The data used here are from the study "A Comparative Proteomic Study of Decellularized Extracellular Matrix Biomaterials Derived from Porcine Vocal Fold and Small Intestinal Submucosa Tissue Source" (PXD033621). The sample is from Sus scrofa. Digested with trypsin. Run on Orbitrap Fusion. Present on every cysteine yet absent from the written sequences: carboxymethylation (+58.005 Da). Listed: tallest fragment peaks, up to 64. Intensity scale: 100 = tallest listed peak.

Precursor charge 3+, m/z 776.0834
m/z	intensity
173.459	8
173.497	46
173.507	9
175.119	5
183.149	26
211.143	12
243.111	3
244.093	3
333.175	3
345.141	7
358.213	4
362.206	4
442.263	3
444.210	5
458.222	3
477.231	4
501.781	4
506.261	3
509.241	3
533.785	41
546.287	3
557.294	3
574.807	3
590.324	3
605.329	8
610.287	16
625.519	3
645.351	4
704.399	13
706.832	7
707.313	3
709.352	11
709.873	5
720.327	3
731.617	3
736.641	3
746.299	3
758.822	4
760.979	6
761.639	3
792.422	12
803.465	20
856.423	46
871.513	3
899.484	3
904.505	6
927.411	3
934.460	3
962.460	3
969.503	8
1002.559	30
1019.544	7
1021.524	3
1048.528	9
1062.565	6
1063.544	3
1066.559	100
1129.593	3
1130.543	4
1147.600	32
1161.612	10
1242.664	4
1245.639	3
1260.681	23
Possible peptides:
- VKDVYVVTDQIPIFVTM[+15.9949]SQK (99%)
Modified residues: oxidation on M17 | Chemical formula: C106H172N24O32S | Calculated monoisotopic mass: 2325.2290 Da | Matched intensity: 69% | Bonds covered: 14 of 19 | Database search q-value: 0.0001 | Species: Sus scrofa | Observed mass: 2325.228 Da | Stretches of unproven order: V1-V4, S18-K20
Peak identities:
- 1066.559: y9
- 856.423: y7
- 533.785: y9++
- 1147.600: b10
- 1002.559: y9-CH4SO
- 1260.681: b11
- 803.465: b7
- 610.287: y5
- 704.399: b6
- 211.143: b2-NH3
- 792.422: y7-CH4SO
- 709.352: y6
- 969.503: y8
- 605.329: b5
- 1019.544: b9
- 345.141: internal-TDQ
- 904.505: b8
- 444.210: internal-VTDQ
- 645.351: y11-H2O++
- 362.206: y3
- 501.781: y9-CH4SO++
- 358.213: internal-PIF
- 1242.664: b11-H2O
- 477.231: internal-DVYV
- 546.287: y5-CH4SO
- 509.241: y4
- 506.261: internal-KDVY
- 458.222: internal-TDQI
- 1129.593: b10-H2O
- 590.324: y10++
- 244.093: internal-DQ
- 442.263: b4